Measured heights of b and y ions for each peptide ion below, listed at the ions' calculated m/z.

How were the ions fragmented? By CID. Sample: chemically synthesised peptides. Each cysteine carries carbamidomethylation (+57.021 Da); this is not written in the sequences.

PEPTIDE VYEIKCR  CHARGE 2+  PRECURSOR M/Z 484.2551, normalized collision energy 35
175.119/16 "y1+"
263.139/38 "b2+"
288.668/4 "y4++"
335.150/28 "y2+"
353.189/24 "y5++"
392.182/32 "b3+"
397.199/4 "b6++"
434.721/91 "y6++"
463.245/47 "y3+"
505.266/6 "b4+"
576.329/60 "y4+"
633.361/3 "b5+"
705.371/100 "y5+"
793.391/4 "b6+"
868.435/9 "y6+"

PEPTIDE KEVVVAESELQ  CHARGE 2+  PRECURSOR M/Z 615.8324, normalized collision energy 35
258.145/5 "b2+"
260.160/20 "y2+"
357.213/11 "b3+"
389.203/2 "y3+"
456.282/33 "b4+"
476.235/58 "y4+"
486.256/3 "b9++"
542.798/9 "b10++"
555.350/100 "b5+"
605.278/22 "y5+"
626.387/27 "b6+"
676.315/83 "y6+"
755.430/90 "b7+"
775.383/36 "y7+"
842.462/9 "b8+"
874.452/13 "y8+"
971.504/29 "b9+"
973.520/3 "y9+"
1084.589/77 "b10+"

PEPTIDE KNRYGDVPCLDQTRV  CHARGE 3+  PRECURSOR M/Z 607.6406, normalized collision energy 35
274.187/1 "y2+"
367.683/15 "b6++"
375.235/4 "y3+"
399.246/3 "b3+"
417.217/16 "b7++"
446.221/3 "y7++"
465.743/6 "b8++"
494.748/100 "y8++"
503.294/16 "y4+"
544.282/15 "y9++"
545.759/10 "b9++"
562.310/6 "b4+"
618.321/21 "y5+"
619.331/7 "b5+"
659.814/8 "b11++"
723.843/2 "b12++"
731.405/22 "y6+"
734.358/15 "b6+"
774.367/2 "b13++"
789.888/3 "y13++"
833.426/46 "b7+"
846.910/21 "y14++"
852.418/11 "b14++"
891.435/13 "y7+"
988.488/20 "y8+"
1087.556/5 "y9+"

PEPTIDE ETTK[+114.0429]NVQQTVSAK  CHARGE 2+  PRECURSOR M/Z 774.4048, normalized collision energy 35
218.150/2 "y2+"
305.182/65 "y3+"
404.250/20 "y4+"
458.230/2 "b7++"
505.298/47 "y5+"
522.259/2 "b8++"
574.283/6 "b4+"
608.836/33 "y10++"
633.357/49 "y6+"
659.360/87 "y11++"
665.833/1 "b11++"
688.326/4 "b5+"
701.352/6 "b12++"
709.884/12 "y12++"
761.415/71 "y7+"
787.394/8 "b6+"
860.484/44 "y8+"
915.453/10 "b7+"
974.527/100 "y9+"
1043.512/10 "b8+"
1144.559/5 "b9+"
1216.664/6 "y10+"
1243.628/23 "b10+"
1317.712/2 "y11+"
1330.660/5 "b11+"
1401.697/7 "b12+"

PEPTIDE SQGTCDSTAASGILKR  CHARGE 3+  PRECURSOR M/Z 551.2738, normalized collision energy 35
216.098/8 "b2+"
502.298/2 "y10++"
529.382/2 "y4+"
534.198/7 "b5+"
639.827/7 "y12++"
690.351/6 "y13++"
718.862/100 "y14++"

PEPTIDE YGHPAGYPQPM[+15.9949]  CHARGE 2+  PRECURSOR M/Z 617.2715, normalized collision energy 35
263.106/63 "y2+"
263.624/5 "b5++"
358.151/3 "b3+"
391.165/1 "y3+"
486.222/3 "b9++"
488.217/21 "y4+"
507.229/1 "y9++"
526.241/5 "b5+"
534.749/14 "b10++"
535.740/3 "y10++"
583.262/5 "b6+"
651.281/3 "y5+"
708.302/2 "y6+"
746.326/31 "b7+"
843.378/4 "b8+"
876.392/4 "y8+"
971.437/100 "b9+"
1068.490/2 "b10+"

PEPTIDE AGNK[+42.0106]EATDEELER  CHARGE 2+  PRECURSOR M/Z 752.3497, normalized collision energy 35
243.109/2 "b3+"
304.162/9 "y2+"
395.682/2 "y6++"
413.214/20 "b4+"
417.246/15 "y3+"
479.709/4 "b9++"
542.257/20 "b5+"
546.288/18 "y4+"
613.294/15 "b6+"
631.299/14 "y10++"
675.331/23 "y5+"
688.320/24 "y11++"
714.342/6 "b7+"
716.831/4 "y12++"
790.358/37 "y6+"
829.369/10 "b8+"
891.405/65 "y7+"
958.411/6 "b9+"
962.443/100 "y8+"
1087.454/9 "b10+"
1091.485/63 "y9+"
1200.538/8 "b11+"
1261.591/7 "y10+"
1329.580/12 "b12+"

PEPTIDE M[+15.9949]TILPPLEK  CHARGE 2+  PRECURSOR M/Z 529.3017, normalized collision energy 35
249.090/24 "b2+"
276.155/1 "y2+"
362.174/39 "b3+"
455.784/1 "y8++"
475.258/38 "b4+"
486.292/3 "y4+"
583.345/100 "y5+"
696.429/80 "y6+"
782.448/2 "b7+"
809.513/33 "y7+"
910.561/3 "y8+"
911.491/5 "b8+"

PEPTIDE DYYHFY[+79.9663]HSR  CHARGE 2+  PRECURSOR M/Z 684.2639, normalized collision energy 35
262.151/9 "y2+"
279.098/4 "b2+"
290.114/2 "b4++"
321.623/1 "y4++"
363.648/1 "b5++"
395.158/6 "y5++"
399.210/9 "y3+"
442.161/10 "b3+"
463.687/63 "y6++"
485.163/3 "b6++"
545.219/57 "y7++"
553.692/10 "b7++"
579.220/29 "b4+"
597.208/19 "b8++"
626.750/100 "y8++"
642.240/46 "y4+"
726.288/15 "b5+"
789.308/84 "y5+"
926.367/25 "y6+"
969.318/12 "b6+"
1089.430/5 "y7+"
1106.377/5 "b7+"
1193.409/10 "b8+"

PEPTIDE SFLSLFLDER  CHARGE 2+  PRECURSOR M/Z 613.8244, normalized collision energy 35
235.108/22 "b2+"
304.162/16 "y2+"
348.192/16 "b3+"
419.188/35 "y3+"
435.224/11 "b4+"
496.774/19 "y8++"
532.273/34 "y4+"
548.308/23 "b5+"
570.308/2 "y9++"
679.341/100 "y5+"
695.376/16 "b6+"
792.425/26 "y6+"
808.460/16 "b7+"
879.457/57 "y7+"
923.487/8 "b8+"
992.541/38 "y8+"
1052.530/2 "b9+"

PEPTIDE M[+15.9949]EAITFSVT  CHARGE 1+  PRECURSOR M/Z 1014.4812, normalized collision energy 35
348.122/21 "b3+"
453.234/2 "y4+"
461.206/19 "b4+"
554.282/11 "y5+"
562.254/19 "b5+"
667.366/6 "y6+"
709.323/58 "b6+"
738.403/3 "y7+"
796.355/39 "b7+"
867.446/18 "y8+"
895.423/100 "b8+"

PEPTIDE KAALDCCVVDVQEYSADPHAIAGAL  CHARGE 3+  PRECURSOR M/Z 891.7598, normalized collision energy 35
331.198/5 "y4+"
384.261/2 "b4+"
444.282/2 "y5+"
459.712/1 "b8++"
499.287/2 "b5+"
509.246/2 "b9++"
515.319/1 "y6+"
566.760/4 "b10++"
593.299/5 "y12++"
616.294/8 "b11++"
652.378/5 "y7+"
657.820/3 "y13++"
659.318/6 "b6+"
680.323/9 "b12++"
721.849/3 "y14++"
744.845/34 "b13++"
749.430/61 "y8+"
771.383/3 "y15++"
819.349/2 "b7+"
826.376/50 "b14++"
828.897/6 "y16++"
864.457/70 "y9+"
869.892/33 "b15++"
878.431/4 "y17++"
905.411/38 "b16++"
918.417/6 "b8+"
935.495/22 "y10+"
962.924/100 "b17++"
1007.981/1 "y19++"
1011.451/2 "b18++"
1017.486/10 "b9+"
1022.527/27 "y11+"
1079.980/2 "b19++"
1087.996/2 "y20++"
1115.499/8 "b20++"
1132.513/7 "b10+"
1145.509/2 "y21++"
1172.041/80 "b21++"
1185.590/17 "y12+"
1207.559/62 "b22++"
1231.581/15 "b11+"
1236.070/54 "b23++"
1237.570/29 "y23++"
1271.589/34 "b24++"
1273.089/21 "y24++"
1314.632/6 "y13+"
1359.640/5 "b12+"
1442.691/3 "y14+"
1488.682/3 "b13+"